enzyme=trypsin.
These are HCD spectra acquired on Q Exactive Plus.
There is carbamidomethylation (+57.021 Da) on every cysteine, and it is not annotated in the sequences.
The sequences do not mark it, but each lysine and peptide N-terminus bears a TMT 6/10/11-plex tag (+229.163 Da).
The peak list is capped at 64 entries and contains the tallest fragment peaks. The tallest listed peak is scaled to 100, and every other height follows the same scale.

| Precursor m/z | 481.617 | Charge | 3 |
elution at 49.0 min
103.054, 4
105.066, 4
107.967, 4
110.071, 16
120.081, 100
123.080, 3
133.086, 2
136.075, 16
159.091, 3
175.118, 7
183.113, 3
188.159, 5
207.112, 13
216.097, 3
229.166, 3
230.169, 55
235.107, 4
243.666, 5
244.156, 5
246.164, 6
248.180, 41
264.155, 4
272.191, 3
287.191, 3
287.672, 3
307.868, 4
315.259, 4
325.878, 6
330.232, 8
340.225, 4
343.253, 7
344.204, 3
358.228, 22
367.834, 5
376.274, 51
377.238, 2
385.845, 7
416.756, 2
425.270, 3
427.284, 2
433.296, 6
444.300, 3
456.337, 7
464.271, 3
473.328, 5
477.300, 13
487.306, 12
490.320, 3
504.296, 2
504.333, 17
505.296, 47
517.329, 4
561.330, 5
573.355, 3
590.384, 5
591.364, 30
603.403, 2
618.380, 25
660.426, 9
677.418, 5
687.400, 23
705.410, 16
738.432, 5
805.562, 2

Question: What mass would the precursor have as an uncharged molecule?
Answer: A neutral mass of 1441.829 Da follows from (m/z − 1.00728) × 3.

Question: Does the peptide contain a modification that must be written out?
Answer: No.

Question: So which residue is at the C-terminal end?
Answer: Lysine [K].

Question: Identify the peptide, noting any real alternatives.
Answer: GAFLSFSQK
Posterior probability: 99%

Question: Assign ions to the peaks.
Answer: 120.081 -> immonium F | 207.112 -> int(SF-CO) | 216.097 -> int(SQ) | 230.169 -> whole tag | 235.107 -> int(SF) | 244.156 -> y(2)-NH3^2 | 287.191 -> b(1) | 287.672 -> y(3)-NH3^2 | 330.232 -> a(2) | 358.228 -> b(2) | 376.274 -> y(1) | 477.300 -> a(3) | 487.306 -> y(2)-NH3 | 504.333 -> y(2) | 505.296 -> b(3) | 573.355 -> y(3)-H2O | 590.384 -> a(4) | 591.364 -> y(3) | 618.380 -> b(4) | 677.418 -> a(5) | 687.400 -> b(5)-H2O | 705.410 -> b(5) | 738.432 -> y(4)

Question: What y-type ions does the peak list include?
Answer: y1, y2, y3 and y4.

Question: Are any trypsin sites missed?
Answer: It has none.

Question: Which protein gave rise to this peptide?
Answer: DNA-directed RNA polymerase I subunit RPA1 (Polr1a, O35134), residues 1094 to 1102.